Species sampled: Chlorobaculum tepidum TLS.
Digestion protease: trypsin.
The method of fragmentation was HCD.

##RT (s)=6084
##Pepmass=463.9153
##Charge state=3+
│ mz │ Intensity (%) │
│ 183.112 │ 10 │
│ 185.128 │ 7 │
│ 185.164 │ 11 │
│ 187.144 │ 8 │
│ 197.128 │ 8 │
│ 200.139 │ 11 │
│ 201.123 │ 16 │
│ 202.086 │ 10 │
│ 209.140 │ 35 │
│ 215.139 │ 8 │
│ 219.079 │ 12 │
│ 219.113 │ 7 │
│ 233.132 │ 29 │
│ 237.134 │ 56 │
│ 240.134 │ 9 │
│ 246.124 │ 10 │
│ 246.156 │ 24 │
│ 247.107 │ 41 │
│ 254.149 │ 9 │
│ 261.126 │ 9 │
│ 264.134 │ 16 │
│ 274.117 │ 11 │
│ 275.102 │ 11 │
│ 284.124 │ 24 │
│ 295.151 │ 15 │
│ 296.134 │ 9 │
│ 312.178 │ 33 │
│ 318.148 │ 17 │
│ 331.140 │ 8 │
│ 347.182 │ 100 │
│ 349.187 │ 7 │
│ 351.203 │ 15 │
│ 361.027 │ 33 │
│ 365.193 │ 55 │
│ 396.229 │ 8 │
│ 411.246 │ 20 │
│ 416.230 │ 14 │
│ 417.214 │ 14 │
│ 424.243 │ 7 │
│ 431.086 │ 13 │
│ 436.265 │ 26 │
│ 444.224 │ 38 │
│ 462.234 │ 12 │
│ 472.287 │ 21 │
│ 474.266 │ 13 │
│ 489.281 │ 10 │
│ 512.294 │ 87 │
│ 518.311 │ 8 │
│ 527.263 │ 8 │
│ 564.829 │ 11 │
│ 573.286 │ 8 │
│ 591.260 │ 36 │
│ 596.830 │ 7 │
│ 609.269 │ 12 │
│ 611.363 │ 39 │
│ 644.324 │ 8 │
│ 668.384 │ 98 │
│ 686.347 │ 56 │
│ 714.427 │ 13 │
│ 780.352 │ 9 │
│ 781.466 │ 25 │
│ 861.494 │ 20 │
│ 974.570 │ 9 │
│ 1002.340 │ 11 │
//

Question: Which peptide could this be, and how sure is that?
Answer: QYGLM(+15.99)IGVTVHR - firm, 99%

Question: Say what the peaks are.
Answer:
- y2, 312.178
- y3, 411.246
- y4, 512.294
- y5, 611.363
- y6, 668.384
- y7, 781.466
- b4, 462.234
- b5, 609.269
- y2-NH3, 295.151
- b2-H2O, 274.117
- b2-NH3, 275.102
- b3-H2O, 331.140
- b4-H2O, 444.224
- b5-H2O, 591.260
- a2, 264.134
- internal-GLM(+15.99), 318.148
- internal-M(+15.99)IGV, 417.214